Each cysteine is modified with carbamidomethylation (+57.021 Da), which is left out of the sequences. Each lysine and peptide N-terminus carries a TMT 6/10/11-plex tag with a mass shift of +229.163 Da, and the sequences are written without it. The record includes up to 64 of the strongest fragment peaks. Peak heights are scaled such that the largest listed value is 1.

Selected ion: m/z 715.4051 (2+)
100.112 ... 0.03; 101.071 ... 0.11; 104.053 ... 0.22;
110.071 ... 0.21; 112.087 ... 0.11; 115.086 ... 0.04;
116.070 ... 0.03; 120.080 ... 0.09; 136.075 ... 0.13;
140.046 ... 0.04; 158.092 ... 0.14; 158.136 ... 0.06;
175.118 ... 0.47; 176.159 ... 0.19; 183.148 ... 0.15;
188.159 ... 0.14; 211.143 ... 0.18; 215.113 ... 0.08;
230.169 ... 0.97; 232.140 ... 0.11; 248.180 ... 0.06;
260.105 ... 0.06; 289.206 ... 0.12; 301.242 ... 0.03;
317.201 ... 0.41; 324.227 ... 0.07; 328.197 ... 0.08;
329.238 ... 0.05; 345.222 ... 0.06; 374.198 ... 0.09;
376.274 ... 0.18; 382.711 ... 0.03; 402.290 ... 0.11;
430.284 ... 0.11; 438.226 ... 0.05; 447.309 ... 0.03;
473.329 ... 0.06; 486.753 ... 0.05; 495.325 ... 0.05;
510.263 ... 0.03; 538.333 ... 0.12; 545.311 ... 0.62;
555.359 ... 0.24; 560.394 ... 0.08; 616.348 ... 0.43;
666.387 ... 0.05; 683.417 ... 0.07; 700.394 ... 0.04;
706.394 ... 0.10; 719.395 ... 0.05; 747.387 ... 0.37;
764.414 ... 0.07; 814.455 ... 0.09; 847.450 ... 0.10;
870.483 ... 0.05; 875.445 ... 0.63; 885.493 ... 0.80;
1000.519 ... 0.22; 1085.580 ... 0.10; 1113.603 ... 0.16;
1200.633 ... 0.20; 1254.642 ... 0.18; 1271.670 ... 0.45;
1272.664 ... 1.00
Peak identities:
175.118 y1 +R
232.140 y2 +G
345.222 y3 +L
555.359 y5 +PL
683.417 y6 +Q
814.455 y7 +M
885.493 y8 +A
1000.519 y9 +D
1113.603 y10 +I
317.201 b1 +S
430.284 b2 +I
545.311 b3 +D
616.348 b4 +A
747.387 b5 +M
875.445 b6 +Q
1085.580 b8 +PL
158.092 y1-NH3
215.113 y2-NH3
328.197 y3-NH3
538.333 y5-NH3
666.387 y6-NH3
289.206 a1
402.290 a2
719.395 a5
847.450 a6
706.394 prec-H2O++
183.148 internal PL-CO
211.143 internal PL
260.105 internal MQ
324.227 internal PLL
101.071 imm. Q
104.053 imm. M
112.087 imm. R-NH3
230.169 tag ion
Peptide candidates:
  SIDAMQPLLGR (prob. 0.99)
Modifications: only the fixed ones
Molecular formula: C59[13C]4H109N16[15N]O18S
Mass error: -0.4 ppm
Bond coverage: 9 of 10
From protein: VWFA domain-containing protein (NEMVEDRAFT_v1g207953, A7S7E3)
Protein positions: 927-937
Measured neutral mass: 1428.796 Da
Order taken from the database: P7-L8

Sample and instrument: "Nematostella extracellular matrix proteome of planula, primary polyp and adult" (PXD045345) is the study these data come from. In terms of species, the sample is from Nematostella vectensis. Recorded for this sample: material: decellularized mesoglea (extracellular matrix). The protein sample was treated with trypsin for digestion. The spectra were recorded on Q Exactive.